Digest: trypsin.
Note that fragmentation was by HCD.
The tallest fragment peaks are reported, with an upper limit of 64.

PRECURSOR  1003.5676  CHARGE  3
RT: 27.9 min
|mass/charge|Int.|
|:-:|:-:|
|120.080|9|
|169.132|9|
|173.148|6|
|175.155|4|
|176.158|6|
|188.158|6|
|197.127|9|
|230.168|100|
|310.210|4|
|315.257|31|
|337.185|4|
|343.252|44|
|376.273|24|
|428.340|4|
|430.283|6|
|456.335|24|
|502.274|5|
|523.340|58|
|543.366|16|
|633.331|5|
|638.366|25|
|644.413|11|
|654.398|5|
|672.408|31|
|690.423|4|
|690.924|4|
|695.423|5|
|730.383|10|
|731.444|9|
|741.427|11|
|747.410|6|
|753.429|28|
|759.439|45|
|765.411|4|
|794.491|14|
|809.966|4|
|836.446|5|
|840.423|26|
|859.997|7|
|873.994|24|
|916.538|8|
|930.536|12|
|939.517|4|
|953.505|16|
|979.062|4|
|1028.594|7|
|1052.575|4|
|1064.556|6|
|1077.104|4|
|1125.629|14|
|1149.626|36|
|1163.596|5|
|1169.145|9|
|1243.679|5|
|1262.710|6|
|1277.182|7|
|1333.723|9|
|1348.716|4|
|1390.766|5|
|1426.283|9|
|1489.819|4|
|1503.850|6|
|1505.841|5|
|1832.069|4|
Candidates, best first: {"(tmt)-ILSESPPPARLDIQLPVISDDFK(tmt)": "99%"}
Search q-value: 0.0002; Neutral mass: 3007.681 Da
Labelled peaks:
120.080 imm(F)
169.132 internal PV-CO
197.127 internal PV
230.168 whole tag
310.210 internal LPV
315.257 a1
343.252 b1
376.273 y1
428.340 a2
456.335 b2
523.340 y2
543.366 b3
638.366 y3
644.413 a4
654.398 b4-H2O
672.408 b4
731.444 a5
741.427 b5-H2O
753.429 b12^2
759.439 b5
809.966 b13^2
840.423 y5
873.994 b14^2
930.536 b15^2
953.505 y6
979.062 b16^2
1028.594 b17^2
1052.575 y7
1077.104 y17^2
1125.629 y18^2
1149.626 y8
1169.145 y19^2
1243.679 b21^2
1262.710 y9
1277.182 y21^2
1333.723 y22^2
1390.766 y10
1503.850 y11
1505.841 b12